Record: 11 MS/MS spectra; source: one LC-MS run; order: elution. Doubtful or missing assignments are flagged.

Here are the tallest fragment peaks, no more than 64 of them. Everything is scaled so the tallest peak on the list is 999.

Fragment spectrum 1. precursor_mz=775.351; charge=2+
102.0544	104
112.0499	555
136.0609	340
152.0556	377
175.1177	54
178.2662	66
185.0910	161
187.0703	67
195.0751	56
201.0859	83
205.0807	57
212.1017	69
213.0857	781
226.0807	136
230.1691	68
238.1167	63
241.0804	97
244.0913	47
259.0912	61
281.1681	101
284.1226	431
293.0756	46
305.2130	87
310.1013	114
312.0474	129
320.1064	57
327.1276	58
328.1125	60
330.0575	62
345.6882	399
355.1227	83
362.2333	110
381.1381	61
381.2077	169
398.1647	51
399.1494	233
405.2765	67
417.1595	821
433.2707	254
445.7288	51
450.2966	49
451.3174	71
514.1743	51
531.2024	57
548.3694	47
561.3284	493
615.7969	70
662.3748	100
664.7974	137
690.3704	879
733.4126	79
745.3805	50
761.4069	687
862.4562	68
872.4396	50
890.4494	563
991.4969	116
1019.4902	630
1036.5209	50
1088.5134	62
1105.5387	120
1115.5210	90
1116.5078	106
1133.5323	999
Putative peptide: [TMTpro]-GAQEAEENPDAD
Match probability: 99%
Chemical formula: C56[13C]7H97N15[15N]2O28 | Calculated mass: 1548.6864 Da
Marked peaks:
102.0544,immonium E
185.0910,internal-PD-28
187.0703,y_2-18
201.0859,internal-EA
205.0807,y_2
212.1017,internal-NP
213.0857,internal-PD
226.0807,internal-EN-18
241.0804,internal-EE-18
244.0913,internal-EN
259.0912,internal-EE
284.1226,internal-PDA
305.2130,whole tag
320.1064,y_3
327.1276,internal-NPD
362.2333,b_1
398.1647,internal-NPDA
399.1494,y_4-18
405.2765,a_2
417.1595,y_4
433.2707,b_2
514.1743,y_5-17
531.2024,y_5
561.3284,b_3
662.3748,a_4
690.3704,b_4
733.4126,a_5
761.4069,b_5
862.4562,a_6
872.4396,b_6-18
890.4494,b_6
991.4969,a_7
1019.4902,b_7
1105.5387,a_8
1115.5210,b_8-18
1116.5078,b_8-17
1133.5323,b_8

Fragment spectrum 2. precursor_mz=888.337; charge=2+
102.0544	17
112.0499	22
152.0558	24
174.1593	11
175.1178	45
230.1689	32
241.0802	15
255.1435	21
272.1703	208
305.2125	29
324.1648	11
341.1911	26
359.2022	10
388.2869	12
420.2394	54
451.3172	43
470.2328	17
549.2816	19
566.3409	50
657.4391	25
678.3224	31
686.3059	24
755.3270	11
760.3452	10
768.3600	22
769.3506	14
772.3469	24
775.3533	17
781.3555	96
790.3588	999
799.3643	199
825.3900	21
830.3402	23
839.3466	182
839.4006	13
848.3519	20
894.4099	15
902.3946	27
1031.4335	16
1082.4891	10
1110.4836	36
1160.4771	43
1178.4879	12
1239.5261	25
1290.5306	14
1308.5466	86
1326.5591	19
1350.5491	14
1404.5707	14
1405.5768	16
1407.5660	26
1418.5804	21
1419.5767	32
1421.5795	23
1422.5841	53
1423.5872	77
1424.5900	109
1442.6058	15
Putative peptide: [TMTpro]-DEEFS[Phospho]SEES[Phospho]PR
Match probability: 98%
Chemical formula: C61[13C]7H105N15[15N]2O34P2 | Calculated mass: 1774.6661 Da
Marked peaks:
102.0544,immonium E
175.1178,y_1
255.1435,y_2-17
272.1703,y_2
305.2125,whole tag
341.1911,y_3-98
420.2394,b_1
470.2328,y_4-98
549.2816,b_2
678.3224,b_3
686.3059,y_6-98
825.3900,b_4
839.3466,parent-98^2+
894.4099,b_5-98
1110.4836,b_7-98
1239.5261,b_8-98

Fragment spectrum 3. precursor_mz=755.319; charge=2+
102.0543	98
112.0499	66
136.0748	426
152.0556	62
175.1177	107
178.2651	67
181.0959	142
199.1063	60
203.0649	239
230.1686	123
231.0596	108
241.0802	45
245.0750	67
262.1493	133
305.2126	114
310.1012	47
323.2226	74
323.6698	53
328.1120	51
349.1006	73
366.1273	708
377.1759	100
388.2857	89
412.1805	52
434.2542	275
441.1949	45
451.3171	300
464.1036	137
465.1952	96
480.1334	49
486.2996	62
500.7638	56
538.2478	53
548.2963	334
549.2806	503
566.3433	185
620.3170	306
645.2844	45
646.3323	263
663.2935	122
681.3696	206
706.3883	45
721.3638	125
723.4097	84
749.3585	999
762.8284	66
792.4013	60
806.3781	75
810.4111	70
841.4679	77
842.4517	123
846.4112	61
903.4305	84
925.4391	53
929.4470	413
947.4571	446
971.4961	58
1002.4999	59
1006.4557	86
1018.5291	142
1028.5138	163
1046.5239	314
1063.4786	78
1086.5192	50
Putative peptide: [TMTpro]-EGEEPTVYS[Phospho]D
Match probability: 99%
Chemical formula: C55[13C]7H94N11[15N]2O28P | Calculated mass: 1508.6244 Da
Marked peaks:
102.0543,immonium E
136.0748,immonium Y
181.0959,internal-PT-18
199.1063,internal-PT
203.0649,y_2-98
305.2126,whole tag
366.1273,y_3-98
434.2542,b_1
464.1036,y_3
465.1952,y_4-98
620.3170,b_3
663.2935,y_6-98
721.3638,a_4
749.3585,b_4
846.4112,b_5
929.4470,b_6-18
947.4571,b_6
1018.5291,a_7
1028.5138,b_7-18
1046.5239,b_7

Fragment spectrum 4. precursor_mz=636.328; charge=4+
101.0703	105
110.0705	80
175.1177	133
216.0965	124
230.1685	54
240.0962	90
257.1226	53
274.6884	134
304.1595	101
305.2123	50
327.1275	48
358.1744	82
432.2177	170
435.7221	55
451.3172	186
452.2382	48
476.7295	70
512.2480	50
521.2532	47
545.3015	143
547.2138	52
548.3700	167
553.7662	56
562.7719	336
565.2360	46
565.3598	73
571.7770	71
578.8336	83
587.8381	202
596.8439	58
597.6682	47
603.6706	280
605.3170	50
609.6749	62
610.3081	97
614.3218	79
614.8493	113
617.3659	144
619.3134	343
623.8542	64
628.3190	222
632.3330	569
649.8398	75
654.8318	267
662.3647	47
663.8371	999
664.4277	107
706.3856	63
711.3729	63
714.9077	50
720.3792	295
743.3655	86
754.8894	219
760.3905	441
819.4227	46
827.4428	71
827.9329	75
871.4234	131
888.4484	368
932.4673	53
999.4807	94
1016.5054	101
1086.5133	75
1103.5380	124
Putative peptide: [TMTpro]-SRS[Phospho]PGTATLALSQQQSLQER
Match probability: 90%
Close rivals: [TMTpro]-S[Phospho]RSPGTATLALSQQQSLQER (5%)
Chemical formula: C96[13C]7H178N31[15N]2O39P | Calculated mass: 2541.2873 Da
Marked peaks for the leading candidate:
101.0703,immonium Q
175.1177,y_1
216.0965,internal-SQ
257.1226,internal-QQ
304.1595,y_2
305.2123,whole tag
358.1744,b_3^2+
432.2177,y_3
435.7221,y_7-18^2+
476.7295,b_6-18^2+
512.2480,b_7-18^2+
521.2532,b_7^2+
545.3015,y_4
562.7719,b_8-18^2+
571.7770,b_8^2+
614.3218,y_5-18
614.8493,b_10-98^2+
617.3659,b_3-98
619.3134,b_9-18^2+
628.3190,b_9^2+
632.3330,y_5
654.8318,b_10-18^2+
663.8371,b_10^2+
711.3729,b_11-18^2+
714.9077,b_12-98^2+
720.3792,b_11^2+
743.3655,y_6-17
754.8894,b_12-18^2+
760.3905,y_6
871.4234,y_7-17
888.4484,y_7
999.4807,y_8-17
1016.5054,y_8
1086.5133,y_9-17
1103.5380,y_9

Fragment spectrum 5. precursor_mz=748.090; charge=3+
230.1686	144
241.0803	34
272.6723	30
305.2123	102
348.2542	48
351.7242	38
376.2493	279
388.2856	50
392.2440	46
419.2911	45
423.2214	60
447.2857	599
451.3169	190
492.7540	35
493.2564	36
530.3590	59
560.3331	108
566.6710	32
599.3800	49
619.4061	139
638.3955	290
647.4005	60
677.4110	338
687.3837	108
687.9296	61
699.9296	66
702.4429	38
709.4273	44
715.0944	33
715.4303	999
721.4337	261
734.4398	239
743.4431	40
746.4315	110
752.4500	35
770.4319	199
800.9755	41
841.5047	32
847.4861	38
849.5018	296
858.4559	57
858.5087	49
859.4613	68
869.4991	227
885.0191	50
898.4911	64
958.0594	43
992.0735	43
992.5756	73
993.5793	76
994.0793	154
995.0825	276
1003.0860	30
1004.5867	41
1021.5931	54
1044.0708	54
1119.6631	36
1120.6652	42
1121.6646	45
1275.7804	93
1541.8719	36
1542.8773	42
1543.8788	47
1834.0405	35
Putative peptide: [TMTpro]-AAPPEVPK[TMTpro]S[Phospho]PEK[TMTpro]
Match probability: 99%
Chemical formula: C80[13C]21H168N17[15N]6O30P | Calculated mass: 2241.2592 Da
Marked peaks:
305.2123,whole tag
348.2542,a_1
376.2493,b_1
419.2911,a_2
423.2214,internal-PPEV
447.2857,b_2
451.3169,y_1
530.3590,internal-PK[TMTpro]
638.3955,y_6-98^2+
677.4110,y_3
687.3837,y_6^2+
687.9296,y_7-98^2+
699.9296,b_8^2+
715.4303,parent-98^3+
734.4398,b_9-98^2+
746.4315,y_4-98
752.4500,y_8-98^2+
770.4319,b_5
800.9755,y_9-98^2+
841.5047,a_6
847.4861,b_11-98^2+
849.5018,y_10-98^2+
869.4991,b_6
885.0191,y_11-98^2+
898.4911,y_10^2+
1275.7804,y_6-98

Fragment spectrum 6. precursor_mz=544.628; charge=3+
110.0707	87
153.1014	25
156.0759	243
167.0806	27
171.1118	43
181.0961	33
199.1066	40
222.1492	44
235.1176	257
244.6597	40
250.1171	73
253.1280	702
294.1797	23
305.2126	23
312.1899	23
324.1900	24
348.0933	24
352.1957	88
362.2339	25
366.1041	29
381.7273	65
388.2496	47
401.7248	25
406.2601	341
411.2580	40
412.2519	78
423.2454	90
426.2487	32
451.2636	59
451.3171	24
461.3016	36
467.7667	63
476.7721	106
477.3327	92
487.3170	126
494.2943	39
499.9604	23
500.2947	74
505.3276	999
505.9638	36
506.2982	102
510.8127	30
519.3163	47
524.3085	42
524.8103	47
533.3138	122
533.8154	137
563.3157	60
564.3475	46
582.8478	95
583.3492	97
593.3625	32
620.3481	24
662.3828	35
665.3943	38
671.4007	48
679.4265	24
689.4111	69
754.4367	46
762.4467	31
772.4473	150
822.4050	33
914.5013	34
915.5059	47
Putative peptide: [TMTpro]-TVPST[Phospho]PTLVVPH
Match probability: 98%
Chemical formula: C65[13C]7H120N15[15N]2O23P | Calculated mass: 1630.8656 Da
Marked peaks:
110.0707,immonium H
156.0759,y_1
171.1118,internal-PT-28
181.0961,internal-PT-18
199.1066,internal-PT
235.1176,y_2-18
253.1280,y_2
294.1797,internal-PTL-18
305.2126,whole tag
312.1899,internal-PTL
348.0933,internal-PST[Phospho]-18
352.1957,y_3
366.1041,internal-PST[Phospho]
381.7273,y_7^2+
406.2601,b_1
411.2580,internal-PTLV
423.2454,y_8-98^2+
451.2636,y_4
477.3327,a_2
487.3170,b_2-18
505.3276,b_2
564.3475,y_5
665.3943,y_6
671.4007,b_4-18
689.4111,b_4
762.4467,y_7
772.4473,b_5-98

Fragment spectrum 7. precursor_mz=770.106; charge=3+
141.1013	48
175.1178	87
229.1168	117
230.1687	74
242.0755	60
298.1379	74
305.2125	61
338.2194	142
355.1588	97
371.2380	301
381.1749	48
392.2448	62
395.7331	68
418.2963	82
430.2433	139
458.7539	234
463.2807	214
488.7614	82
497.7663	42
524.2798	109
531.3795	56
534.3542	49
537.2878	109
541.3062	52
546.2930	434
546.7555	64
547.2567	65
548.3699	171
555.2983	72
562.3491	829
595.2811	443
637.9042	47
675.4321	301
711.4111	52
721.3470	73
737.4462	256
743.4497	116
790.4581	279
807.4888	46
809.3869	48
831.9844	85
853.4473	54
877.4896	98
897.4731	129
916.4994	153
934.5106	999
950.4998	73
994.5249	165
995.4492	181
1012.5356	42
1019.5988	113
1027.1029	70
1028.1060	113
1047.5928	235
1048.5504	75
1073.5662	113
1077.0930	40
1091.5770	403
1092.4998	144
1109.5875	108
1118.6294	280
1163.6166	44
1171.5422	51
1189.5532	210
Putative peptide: none found

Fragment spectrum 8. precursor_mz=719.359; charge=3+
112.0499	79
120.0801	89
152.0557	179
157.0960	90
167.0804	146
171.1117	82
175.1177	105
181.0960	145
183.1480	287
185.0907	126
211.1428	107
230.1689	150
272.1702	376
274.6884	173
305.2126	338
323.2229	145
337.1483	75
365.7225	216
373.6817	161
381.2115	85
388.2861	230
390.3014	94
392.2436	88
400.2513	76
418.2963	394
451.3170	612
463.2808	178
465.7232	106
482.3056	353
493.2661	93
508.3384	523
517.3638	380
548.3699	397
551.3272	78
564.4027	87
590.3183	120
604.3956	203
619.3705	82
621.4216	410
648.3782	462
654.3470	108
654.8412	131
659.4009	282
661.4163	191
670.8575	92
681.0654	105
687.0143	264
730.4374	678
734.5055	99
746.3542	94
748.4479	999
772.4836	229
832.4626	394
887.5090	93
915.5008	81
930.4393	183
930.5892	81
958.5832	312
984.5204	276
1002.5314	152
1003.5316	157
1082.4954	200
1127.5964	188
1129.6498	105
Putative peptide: [TMTpro]-IVSGSPIST[Phospho]PSPS[Phospho]PLPR
Match probability: 75%
Close rivals: [TMTpro]-IVSGSPIS[Phospho]TPSPS[Phospho]PLPR (25%)
Marked peaks for the leading candidate:
157.0960,internal-SP-28
167.0804,internal-SP-18
175.1177,y_1
183.1480,internal-PI-28
185.0907,internal-SP
211.1428,internal-PI
272.1702,y_2
305.2126,whole tag
373.6817,y_6^2+
390.3014,a_1
418.2963,b_1
465.7232,y_8^2+
482.3056,y_4
517.3638,b_2
551.3272,y_5-98
604.3956,b_3
648.3782,y_6-98
661.4163,b_4
730.4374,b_5-18
746.3542,y_6
748.4479,b_5
832.4626,y_8-98
930.4393,y_8
930.5892,a_7
958.5832,b_7

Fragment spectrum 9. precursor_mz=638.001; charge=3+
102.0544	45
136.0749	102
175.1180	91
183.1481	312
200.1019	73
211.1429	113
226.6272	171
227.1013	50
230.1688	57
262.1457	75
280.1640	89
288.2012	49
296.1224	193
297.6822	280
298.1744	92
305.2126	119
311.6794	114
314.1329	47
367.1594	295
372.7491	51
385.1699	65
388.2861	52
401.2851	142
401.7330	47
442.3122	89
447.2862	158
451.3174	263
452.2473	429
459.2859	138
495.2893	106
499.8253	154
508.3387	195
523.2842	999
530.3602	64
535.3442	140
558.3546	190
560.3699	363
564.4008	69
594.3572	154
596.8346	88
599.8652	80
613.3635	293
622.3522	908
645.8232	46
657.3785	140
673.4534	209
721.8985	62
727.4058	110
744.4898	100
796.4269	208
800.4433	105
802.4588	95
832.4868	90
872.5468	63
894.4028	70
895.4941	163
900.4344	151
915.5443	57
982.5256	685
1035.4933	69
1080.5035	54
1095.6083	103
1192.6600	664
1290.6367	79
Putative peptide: [TMTpro]-M[Oxidation]AVPISVS[Phospho]NPDLLR
Match probability: 99%
Chemical formula: C74[13C]7H140N19[15N]2O27PS | Calculated mass: 1910.9861 Da
Marked peaks:
175.1180,y_1
183.1481,internal-PI-28
211.1429,internal-PI
280.1640,internal-PIS-18
288.2012,y_2
298.1744,internal-PIS
305.2126,whole tag
401.2851,y_3
452.2473,b_1
459.2859,b_2-64
495.2893,a_2
523.2842,b_2
558.3546,b_3-64
594.3572,a_3
596.8346,y_11-98^2+
613.3635,y_5
622.3522,b_3
645.8232,y_11^2+
727.4058,y_6
796.4269,y_7-98
832.4868,b_5
894.4028,y_7
895.4941,y_8-98
982.5256,y_9-98
1080.5035,y_9
1095.6083,y_10-98
1192.6600,y_11-98
1290.6367,y_11

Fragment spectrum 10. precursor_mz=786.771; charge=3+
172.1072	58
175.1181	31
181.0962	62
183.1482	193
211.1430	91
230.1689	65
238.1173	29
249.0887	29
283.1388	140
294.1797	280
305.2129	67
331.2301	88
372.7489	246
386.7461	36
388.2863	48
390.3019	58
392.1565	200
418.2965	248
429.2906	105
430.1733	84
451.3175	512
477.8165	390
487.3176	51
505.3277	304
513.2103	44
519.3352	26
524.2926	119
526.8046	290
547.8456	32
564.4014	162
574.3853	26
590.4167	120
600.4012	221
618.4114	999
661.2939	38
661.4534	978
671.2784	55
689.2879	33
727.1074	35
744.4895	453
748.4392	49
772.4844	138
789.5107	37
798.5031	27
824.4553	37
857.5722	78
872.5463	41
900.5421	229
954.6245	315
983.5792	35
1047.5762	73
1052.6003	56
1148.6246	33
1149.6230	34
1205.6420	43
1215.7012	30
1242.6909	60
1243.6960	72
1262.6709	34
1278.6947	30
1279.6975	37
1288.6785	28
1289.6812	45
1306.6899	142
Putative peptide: [TMTpro]-ISLPGQM[Oxidation]TGTPIT[Phospho]PLK[TMTpro]
Match probability: 99%
Chemical formula: C90[13C]14H179N20[15N]4O32PS | Calculated mass: 2357.2927 Da
Marked peaks:
183.1482,internal-LP-28
211.1430,internal-LP
249.0887,internal-M[Oxidation]T
283.1388,internal-PGQ
305.2129,whole tag
331.2301,y_3^2+
372.7489,y_4-98^2+
390.3019,a_1
392.1565,internal-PIT[Phospho]
418.2965,b_1
429.2906,y_5-98^2+
430.1733,internal-PGQM[Oxidation]
451.3175,y_1
477.8165,y_6-98^2+
487.3176,b_2-18
505.3277,b_2
526.8046,y_6^2+
564.4014,y_2
590.4167,a_3
600.4012,b_3-18
618.4114,b_3
661.4534,y_3
744.4895,y_4-98
772.4844,b_5
824.4553,y_4-18
857.5722,y_5-98
872.5463,a_6
900.5421,b_6
954.6245,y_6-98
983.5792,b_7-64
1047.5762,b_7
1052.6003,y_6
1148.6246,b_8
1149.6230,b_8 13C
1205.6420,b_9
1242.6909,b_10-64
1243.6960,b_10-64 13C
1278.6947,a_10
1279.6975,a_10 13C
1288.6785,b_10-18
1306.6899,b_10

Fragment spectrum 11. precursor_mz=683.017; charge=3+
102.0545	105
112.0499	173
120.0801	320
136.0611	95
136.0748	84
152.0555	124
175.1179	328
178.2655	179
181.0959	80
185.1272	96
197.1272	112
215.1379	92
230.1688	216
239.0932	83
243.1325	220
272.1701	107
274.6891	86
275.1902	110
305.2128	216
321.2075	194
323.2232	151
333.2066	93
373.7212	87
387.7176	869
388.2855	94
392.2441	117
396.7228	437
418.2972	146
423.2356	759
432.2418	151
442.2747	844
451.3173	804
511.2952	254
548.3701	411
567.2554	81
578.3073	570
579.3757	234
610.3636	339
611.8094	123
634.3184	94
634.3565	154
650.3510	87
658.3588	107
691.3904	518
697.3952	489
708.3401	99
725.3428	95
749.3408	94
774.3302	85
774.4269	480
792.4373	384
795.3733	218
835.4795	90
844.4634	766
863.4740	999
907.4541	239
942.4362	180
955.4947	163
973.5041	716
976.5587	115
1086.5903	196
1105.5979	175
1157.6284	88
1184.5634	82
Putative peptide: [TMTpro]-SGELTALEFSVS[Phospho]PGLR
Match probability: 99%
Chemical formula: C81[13C]7H145N20[15N]2O31P | Calculated mass: 2046.0359 Da
Marked peaks:
102.0545,immonium E
120.0801,immonium F
175.1179,y_1
185.1272,internal-AL
197.1272,internal-LT-18
215.1379,internal-LT
243.1325,internal-EL
305.2128,whole tag
392.2441,b_1
442.2747,y_4
511.2952,y_5-98
578.3073,b_3
610.3636,y_6-98
650.3510,parent-98^3+
691.3904,b_4
697.3952,y_7-98
708.3401,y_6
774.4269,b_5-18
792.4373,b_5
795.3733,y_7
835.4795,a_6
844.4634,y_8-98
863.4740,b_6
942.4362,y_8
973.5041,y_9-98
976.5587,b_7
1086.5903,y_10-98
1105.5979,b_8
1157.6284,y_11-98
1184.5634,y_10

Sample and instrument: Recorded for this sample: fraction: 1. The sample was digested using trypsin. Tandem mass spectra were obtained by HCD.